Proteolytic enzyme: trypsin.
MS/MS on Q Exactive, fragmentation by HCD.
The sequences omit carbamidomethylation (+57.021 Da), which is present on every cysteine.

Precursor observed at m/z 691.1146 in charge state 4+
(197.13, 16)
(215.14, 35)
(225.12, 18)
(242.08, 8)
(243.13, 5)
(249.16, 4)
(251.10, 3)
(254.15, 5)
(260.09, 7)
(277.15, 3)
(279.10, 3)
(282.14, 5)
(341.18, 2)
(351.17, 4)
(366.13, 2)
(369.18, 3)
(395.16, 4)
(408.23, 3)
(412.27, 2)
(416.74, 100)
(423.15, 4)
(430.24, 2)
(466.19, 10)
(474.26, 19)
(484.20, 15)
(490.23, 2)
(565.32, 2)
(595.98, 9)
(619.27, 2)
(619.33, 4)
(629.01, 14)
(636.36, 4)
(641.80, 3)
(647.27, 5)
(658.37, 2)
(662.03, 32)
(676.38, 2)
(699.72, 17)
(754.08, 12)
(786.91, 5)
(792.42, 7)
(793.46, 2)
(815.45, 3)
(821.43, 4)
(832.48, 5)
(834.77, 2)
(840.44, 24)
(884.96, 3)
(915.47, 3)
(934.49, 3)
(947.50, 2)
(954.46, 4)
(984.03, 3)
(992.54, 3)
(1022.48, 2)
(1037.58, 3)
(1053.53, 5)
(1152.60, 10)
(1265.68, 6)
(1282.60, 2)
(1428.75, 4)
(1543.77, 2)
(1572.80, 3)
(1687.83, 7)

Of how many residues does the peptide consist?
Residues: 25.

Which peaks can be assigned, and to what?
* 565.32 = y4
* 636.36 = y5
* 832.48 = y7
* 416.74 = y7++
* 947.50 = y8
* 474.26 = y8++
* 1572.80 = y14
* 786.91 = y14++
* 595.98 = y16+++
* 629.01 = y17+++
* 992.54 = y18++
* 662.03 = y18+++
* 699.72 = y19+++
* 754.08 = y20+++
* 792.42 = y21+++
* 821.43 = y22+++
* 840.44 = y23+++
* 243.13 = b2
* 619.33 = y5-NH3
* 815.45 = y7-NH3
* 408.23 = y7-NH3++
* 884.96 = y16-NH3++
* 934.49 = y17-NH3++
* 984.03 = y18-NH3++
* 225.12 = b2-H2O
* 282.14 = b3-H2O
* 369.18 = b4-H2O
* 484.20 = b5-H2O
* 647.27 = b6-H2O
* 215.14 = a2
* 197.13 = int. PV
* 242.08 = int. GSD-H2O
* 249.16 = int. YI-CO
* 251.10 = int. DY-CO
* 260.09 = int. GSD
* 277.15 = int. YI
* 279.10 = int. DY
* 366.13 = int. SDY
* 412.27 = int. VVGR
* 423.15 = int. GSDY
* 658.37 = int. PVAAYR

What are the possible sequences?
ELGSDYIVVGRPITQADDPVAAYRR
Match probability: 99%

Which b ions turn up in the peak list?
b2.

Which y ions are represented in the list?
y4, y5, y7, y8, y14, y16, y17, y18, y19, y20, y21, y22 and y23.

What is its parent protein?
Orotidine 5'-phosphate decarboxylase (pyrF, C7GD17), residues 201 to 225.